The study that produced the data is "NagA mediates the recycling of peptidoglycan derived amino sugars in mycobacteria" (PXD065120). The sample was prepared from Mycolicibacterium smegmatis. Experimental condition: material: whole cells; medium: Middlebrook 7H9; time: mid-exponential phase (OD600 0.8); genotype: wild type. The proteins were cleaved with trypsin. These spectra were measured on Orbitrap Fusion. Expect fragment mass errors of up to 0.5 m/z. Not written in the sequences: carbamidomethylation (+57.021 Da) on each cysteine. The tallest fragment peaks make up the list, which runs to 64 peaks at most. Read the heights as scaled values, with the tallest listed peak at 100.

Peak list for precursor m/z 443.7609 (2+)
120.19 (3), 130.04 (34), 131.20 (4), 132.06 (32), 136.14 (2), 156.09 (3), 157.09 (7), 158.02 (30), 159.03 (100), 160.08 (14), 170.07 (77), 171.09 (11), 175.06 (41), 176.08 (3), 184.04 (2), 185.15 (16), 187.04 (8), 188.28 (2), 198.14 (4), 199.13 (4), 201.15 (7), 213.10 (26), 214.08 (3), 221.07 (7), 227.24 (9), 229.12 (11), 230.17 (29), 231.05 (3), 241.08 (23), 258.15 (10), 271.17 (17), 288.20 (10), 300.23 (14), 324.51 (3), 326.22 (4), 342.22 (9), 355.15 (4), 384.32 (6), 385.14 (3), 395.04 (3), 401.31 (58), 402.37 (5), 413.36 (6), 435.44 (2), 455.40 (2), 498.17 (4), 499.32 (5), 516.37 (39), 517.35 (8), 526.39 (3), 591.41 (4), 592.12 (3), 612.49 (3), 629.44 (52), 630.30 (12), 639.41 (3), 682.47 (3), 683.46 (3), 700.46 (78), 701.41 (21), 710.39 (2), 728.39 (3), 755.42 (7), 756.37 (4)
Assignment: WALDLLR
Confidence: 99%
Lower-ranked matches: none
Theoretical neutral mass: 885.5072 Da; Matched intensity: 49%; Bonds covered: 6 of 6; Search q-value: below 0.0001; Species: Mycolicibacterium smegmatis; Neutral mass: 885.507 Da; Stretches of unproven order: none
Annotation: y6 700.46, y3 401.31, y5 629.44, y1 175.06, y4 516.37, y1-NH3 158.02, a2 230.17, b2-NH3 241.08, y6 iso1 701.41, y2-NH3 271.17, y5 iso1 630.30, b2 258.15, y2 288.20, y4 iso1 517.35, y1-H2O 157.09, y3-NH3 384.32, y4-NH3 499.32, y3 iso1 402.37, y6-NH3 683.46, y5-NH3 612.49, y6-H2O 682.47